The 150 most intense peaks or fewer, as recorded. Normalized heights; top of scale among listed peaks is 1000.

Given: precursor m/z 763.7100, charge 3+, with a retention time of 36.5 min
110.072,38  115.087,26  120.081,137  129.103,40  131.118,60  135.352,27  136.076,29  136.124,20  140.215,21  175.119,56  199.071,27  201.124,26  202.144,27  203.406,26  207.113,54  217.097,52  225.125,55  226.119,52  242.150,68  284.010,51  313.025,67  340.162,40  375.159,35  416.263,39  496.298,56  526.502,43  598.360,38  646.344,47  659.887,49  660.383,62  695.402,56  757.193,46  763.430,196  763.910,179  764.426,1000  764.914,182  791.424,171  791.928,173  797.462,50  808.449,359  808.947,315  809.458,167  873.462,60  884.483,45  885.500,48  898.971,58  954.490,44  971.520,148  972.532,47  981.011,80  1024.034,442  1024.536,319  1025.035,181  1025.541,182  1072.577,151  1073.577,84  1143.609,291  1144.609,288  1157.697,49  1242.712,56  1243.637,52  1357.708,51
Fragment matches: y1 +R at 175.119, y4 +AHL at 496.298, y7 +SLT at 797.462, y8 +S at 884.483, y9 +S at 971.520, y10 +T at 1072.577, y11 +A at 1143.609, y15^2 at 791.424, y18^2 +GGT at 898.971, y9-NH3 at 954.490, b2-H2O at 217.097, a2 at 207.113, int PQN at 340.162, H immonium at 110.072, F immonium at 120.081, y15^2 iso1 at 791.928, y10 iso1 at 1073.577, y11 iso1 at 1144.609
Rank 1: FSEQGGTPQNVATSSSLTAHLR isolated at M+1
Confidence in the match: tentative
Could also be: FSEQ[+0.9840]GGTPQNVATSSSLTAHLR (tentative)
Either deamidation, or the instrument picked a heavier isotope.
Measured neutral mass: 2288.108 Da (M+1 peak)

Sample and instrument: In terms of species, the sample is from Homo sapiens. Digestion of the proteins employed trypsin. MS/MS fragmentation: HCD.